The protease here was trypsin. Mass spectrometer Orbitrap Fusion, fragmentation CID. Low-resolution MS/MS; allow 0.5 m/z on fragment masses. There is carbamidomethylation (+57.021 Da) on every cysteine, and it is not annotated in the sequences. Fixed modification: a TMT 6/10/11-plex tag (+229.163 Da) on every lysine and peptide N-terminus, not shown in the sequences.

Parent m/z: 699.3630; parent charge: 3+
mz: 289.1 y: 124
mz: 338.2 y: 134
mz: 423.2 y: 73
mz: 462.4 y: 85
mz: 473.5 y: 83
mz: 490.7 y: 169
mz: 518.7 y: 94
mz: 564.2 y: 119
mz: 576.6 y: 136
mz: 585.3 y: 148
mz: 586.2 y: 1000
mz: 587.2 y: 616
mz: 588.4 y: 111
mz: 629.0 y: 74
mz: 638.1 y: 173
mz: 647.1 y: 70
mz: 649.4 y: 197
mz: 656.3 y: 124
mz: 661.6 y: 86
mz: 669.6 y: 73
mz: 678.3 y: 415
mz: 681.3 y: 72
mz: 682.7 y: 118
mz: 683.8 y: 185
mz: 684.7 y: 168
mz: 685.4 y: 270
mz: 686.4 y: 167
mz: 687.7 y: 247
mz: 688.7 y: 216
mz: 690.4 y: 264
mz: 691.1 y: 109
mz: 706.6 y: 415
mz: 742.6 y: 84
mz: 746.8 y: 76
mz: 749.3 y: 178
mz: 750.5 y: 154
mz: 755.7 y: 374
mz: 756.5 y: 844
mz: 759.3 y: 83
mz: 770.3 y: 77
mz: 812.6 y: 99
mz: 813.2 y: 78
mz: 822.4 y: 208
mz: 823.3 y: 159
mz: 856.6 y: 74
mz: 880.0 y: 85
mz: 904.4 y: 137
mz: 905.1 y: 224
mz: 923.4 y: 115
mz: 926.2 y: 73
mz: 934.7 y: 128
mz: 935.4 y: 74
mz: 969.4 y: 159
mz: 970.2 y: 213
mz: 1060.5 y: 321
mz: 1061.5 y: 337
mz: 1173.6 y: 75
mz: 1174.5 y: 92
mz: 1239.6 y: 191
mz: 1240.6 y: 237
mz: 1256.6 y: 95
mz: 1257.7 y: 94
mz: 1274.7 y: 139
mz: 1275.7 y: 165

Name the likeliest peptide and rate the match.
IMLDNEDITHVPAENR (confidence 99%)

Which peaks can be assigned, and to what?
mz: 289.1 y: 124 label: y2
mz: 338.2 y: 134 label: ?
mz: 423.2 y: 73 label: ?
mz: 462.4 y: 85 label: y8++
mz: 473.5 y: 83 label: ?
mz: 490.7 y: 169 label: ?
mz: 518.7 y: 94 label: y9++
mz: 564.2 y: 119 label: ?
mz: 576.6 y: 136 label: y10++
mz: 585.3 y: 148 label: y15+++
mz: 586.2 y: 1000 label: y5
mz: 587.2 y: 616 label: ?
mz: 588.4 y: 111 label: ?
mz: 629.0 y: 74 label: b9-H2O++
mz: 638.1 y: 173 label: b9++
mz: 647.1 y: 70 label: ?
mz: 649.4 y: 197 label: ?
mz: 656.3 y: 124 label: ?
mz: 661.6 y: 86 label: ?
mz: 669.6 y: 73 label: ?
mz: 678.3 y: 415 label: ?
mz: 681.3 y: 72 label: ?
mz: 682.7 y: 118 label: ?
mz: 683.8 y: 185 label: ?
mz: 684.7 y: 168 label: ?
mz: 685.4 y: 270 label: y6
mz: 686.4 y: 167 label: ?
mz: 687.7 y: 247 label: ?
mz: 688.7 y: 216 label: ?
mz: 690.4 y: 264 label: ?
mz: 691.1 y: 109 label: ?
mz: 706.6 y: 415 label: b10++
mz: 742.6 y: 84 label: ?
mz: 746.8 y: 76 label: ?
mz: 749.3 y: 178 label: ?
mz: 750.5 y: 154 label: ?
mz: 755.7 y: 374 label: b11++ or y13++
mz: 756.5 y: 844 label: ?
mz: 759.3 y: 83 label: ?
mz: 770.3 y: 77 label: ?
mz: 812.6 y: 99 label: ?
mz: 813.2 y: 78 label: ?
mz: 822.4 y: 208 label: y7
mz: 823.3 y: 159 label: ?
mz: 856.6 y: 74 label: ?
mz: 880.0 y: 85 label: ?
mz: 904.4 y: 137 label: b14++
mz: 905.1 y: 224 label: ?
mz: 923.4 y: 115 label: y8
mz: 926.2 y: 73 label: ?
mz: 934.7 y: 128 label: ?
mz: 935.4 y: 74 label: ?
mz: 969.4 y: 159 label: ?
mz: 970.2 y: 213 label: ?
mz: 1060.5 y: 321 label: b7
mz: 1061.5 y: 337 label: ?
mz: 1173.6 y: 75 label: b8
mz: 1174.5 y: 92 label: ?
mz: 1239.6 y: 191 label: ?
mz: 1240.6 y: 237 label: ?
mz: 1256.6 y: 95 label: b9-H2O
mz: 1257.7 y: 94 label: b9-H2O iso1
mz: 1274.7 y: 139 label: b9
mz: 1275.7 y: 165 label: ?

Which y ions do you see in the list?
y2, y5, y6, y7, y8, y9, y10 and y15.